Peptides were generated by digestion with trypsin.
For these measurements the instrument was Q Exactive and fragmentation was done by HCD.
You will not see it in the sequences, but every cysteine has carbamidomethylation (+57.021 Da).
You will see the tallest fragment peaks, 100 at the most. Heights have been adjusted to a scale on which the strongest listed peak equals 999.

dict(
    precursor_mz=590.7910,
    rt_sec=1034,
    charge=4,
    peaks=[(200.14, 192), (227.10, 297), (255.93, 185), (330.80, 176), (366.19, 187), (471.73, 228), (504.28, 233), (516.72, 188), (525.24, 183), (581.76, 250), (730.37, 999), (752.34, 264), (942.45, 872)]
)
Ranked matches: unknown
Neutral mass: 2359.135 Da